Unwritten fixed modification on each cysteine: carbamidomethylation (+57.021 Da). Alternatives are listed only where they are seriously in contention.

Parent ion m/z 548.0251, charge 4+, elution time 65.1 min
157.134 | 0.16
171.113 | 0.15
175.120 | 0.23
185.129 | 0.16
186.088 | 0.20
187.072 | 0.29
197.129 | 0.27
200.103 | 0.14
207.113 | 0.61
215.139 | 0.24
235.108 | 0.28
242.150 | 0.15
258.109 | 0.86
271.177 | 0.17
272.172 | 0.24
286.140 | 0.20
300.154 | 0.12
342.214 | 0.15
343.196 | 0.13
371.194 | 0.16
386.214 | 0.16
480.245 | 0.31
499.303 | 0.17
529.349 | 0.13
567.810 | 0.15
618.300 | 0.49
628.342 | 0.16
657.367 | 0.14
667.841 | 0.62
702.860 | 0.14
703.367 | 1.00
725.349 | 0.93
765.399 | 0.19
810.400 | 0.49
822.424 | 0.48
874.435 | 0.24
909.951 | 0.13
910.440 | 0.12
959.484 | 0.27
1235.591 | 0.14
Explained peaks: 175.120 = y1, 272.172 = y2, 386.214 = y3, 499.303 = y4, 628.342 = y5, 765.399 = y6, 822.424 = y7, 959.484 = y8, 480.245 = y8^2+, 1235.591 = y10, 618.300 = y10^2+, 667.841 = y11^2+, 725.349 = y12^2+, 810.400 = y14^2+, 874.435 = y16^2+, 909.951 = y17^2+, 258.109 = b3, 371.194 = b4, 343.196 = a4, 157.134 = internal IA-CO, 171.113 = internal GL, 185.129 = internal IA, 186.088 = internal GAG, 187.072 = internal GE, 200.103 = internal AGA, 242.150 = internal IAG, 286.140 = internal GLD, 300.154 = internal GEI
Best hit: AGEIAGAGLDVFEHGHEINPR (very strong, 99%)
Modifications: none; Calculated monoisotopic mass: 2188.0661 Da; Error: +2.4 ppm; Explained intensity: 70%; Cleavages seen: 15 of 20; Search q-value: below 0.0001; Neutral mass: 2188.071 Da

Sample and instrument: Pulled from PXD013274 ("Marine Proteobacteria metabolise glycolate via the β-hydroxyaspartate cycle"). Species of origin: Paracoccus denitrificans PD1222. Conditions of this sample: strain: PD1222; material: cells; time: mid-exponential phase; extract: SDS lysate, tryptic peptides (SP3). The peptides come from proteins digested with trypsin. For these measurements the instrument was Q Exactive.